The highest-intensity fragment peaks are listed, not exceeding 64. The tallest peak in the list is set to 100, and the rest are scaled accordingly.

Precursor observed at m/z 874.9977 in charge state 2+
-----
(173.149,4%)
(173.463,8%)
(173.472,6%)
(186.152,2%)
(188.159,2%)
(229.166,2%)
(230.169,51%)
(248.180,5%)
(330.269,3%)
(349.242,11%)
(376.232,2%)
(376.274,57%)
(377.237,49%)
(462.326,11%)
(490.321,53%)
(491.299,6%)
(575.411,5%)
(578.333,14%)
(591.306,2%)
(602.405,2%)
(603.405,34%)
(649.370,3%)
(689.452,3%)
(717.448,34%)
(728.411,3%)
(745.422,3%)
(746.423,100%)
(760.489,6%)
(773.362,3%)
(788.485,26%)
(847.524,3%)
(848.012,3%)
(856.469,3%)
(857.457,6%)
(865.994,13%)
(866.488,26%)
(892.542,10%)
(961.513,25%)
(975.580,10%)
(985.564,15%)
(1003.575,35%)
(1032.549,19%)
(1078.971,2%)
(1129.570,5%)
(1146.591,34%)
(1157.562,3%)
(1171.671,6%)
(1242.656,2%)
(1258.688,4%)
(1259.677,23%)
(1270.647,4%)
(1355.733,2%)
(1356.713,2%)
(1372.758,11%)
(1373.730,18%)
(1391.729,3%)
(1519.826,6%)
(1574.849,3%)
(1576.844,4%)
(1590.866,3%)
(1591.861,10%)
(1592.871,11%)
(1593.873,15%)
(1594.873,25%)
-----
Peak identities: 376.274 y1 +K(+229.16), 491.299 y2 +D, 578.333 y3 +S, 649.370 y4 +A, 746.423 y5 +P, 961.513 y7 +SQ, 1032.549 y8 +A, 1146.591 y9 +N, 1259.677 y10 +I, 1372.758 y11 +I, 377.237 b1 +(+229.16)-F, 490.321 b2 +I, 603.405 b3 +I, 717.448 b4 +N, 788.485 b5 +A, 1003.575 b7 +SQ, 1171.671 b9 +PA, 1258.688 b10 +S, 1373.730 b11 +D, 728.411 y5-H2O, 856.469 y6-H2O, 857.457 y6-NH3, 1129.570 y9-NH3, 1242.656 y10-NH3, 985.564 b7-H2O, 349.242 a1, 462.326 a2, 575.411 a3, 689.452 a4, 760.489 a5, 975.580 a7, 865.994 prec-H2O 2+, 866.488 prec-NH3 2+, 230.169 tag ion
Rank 1: (+229.16)-FIINASQPASDK(+229.16)
Certainty: confident
Could also be: none
Error: -3.8 ppm | Backbone bonds with an ion: 10 of 11 | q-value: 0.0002 | Protein match: 60S ribosomal protein L22-like protein (CTHT_0052850, G0SDS8) | Species: Chaetomium thermophilum | Order not fixed by the main ion series: S6-Q7

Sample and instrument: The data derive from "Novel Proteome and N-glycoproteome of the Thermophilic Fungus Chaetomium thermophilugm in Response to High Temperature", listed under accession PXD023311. The specimen is from Thermochaetoides thermophila. Recorded for this sample: strain: CGMCC 3.17990; material: mycelium; medium: CCM medium; time: 3 days growth; temperature: 30, 50 and 55 °C mixed in one TMT set; fraction: 14. Digestion of the proteins employed trypsin. Acquired on Q Exactive Plus with HCD.